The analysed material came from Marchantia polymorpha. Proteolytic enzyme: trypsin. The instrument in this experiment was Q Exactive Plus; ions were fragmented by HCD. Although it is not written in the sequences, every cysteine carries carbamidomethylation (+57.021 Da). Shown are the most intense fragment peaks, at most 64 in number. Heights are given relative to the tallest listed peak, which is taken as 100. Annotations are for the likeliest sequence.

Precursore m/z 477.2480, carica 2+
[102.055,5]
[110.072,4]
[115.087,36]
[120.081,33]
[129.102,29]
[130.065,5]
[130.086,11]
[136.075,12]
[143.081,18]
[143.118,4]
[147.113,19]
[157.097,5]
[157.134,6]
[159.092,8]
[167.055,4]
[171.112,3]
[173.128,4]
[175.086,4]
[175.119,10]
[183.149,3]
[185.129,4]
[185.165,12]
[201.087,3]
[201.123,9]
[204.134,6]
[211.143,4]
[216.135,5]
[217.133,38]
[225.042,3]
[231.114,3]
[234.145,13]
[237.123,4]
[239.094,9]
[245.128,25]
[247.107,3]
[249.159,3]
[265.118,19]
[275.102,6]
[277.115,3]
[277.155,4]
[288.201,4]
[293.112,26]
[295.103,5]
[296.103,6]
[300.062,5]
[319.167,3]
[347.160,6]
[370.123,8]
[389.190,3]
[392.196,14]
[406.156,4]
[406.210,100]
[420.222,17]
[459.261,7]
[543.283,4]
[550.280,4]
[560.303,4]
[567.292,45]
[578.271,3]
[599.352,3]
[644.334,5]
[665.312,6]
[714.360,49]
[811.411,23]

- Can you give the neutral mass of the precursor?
  That works out to 952.481 Da: (m/z − 1.00728) × 2.

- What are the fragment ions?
  147.113 = y1 | 234.145 = y2 | 420.222 = y3 | 567.292 = y4 | 714.360 = y5 | 811.411 = y6 | 406.210 = y6++ | 143.081 = b2 | 129.102 = y1-H2O | 130.086 = y1-NH3 | 216.135 = y2-H2O | 115.087 = a2 | 217.133 = internal PF-CO | 245.128 = internal PF | 392.196 = internal PFF | 120.081 = immonium F | 159.092 = immonium W

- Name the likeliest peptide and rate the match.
  1. AAPFFWSK | 99%

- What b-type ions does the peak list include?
  b2.

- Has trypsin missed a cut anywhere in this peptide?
  No.

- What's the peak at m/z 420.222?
  The peak at m/z 420.222 is the ion y3, which here means the last 3 residues (WSK), charge 1+.

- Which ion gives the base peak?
  Peak at m/z 406.210, assigned y6++: the last 6 residues (PFFWSK), charge 2+.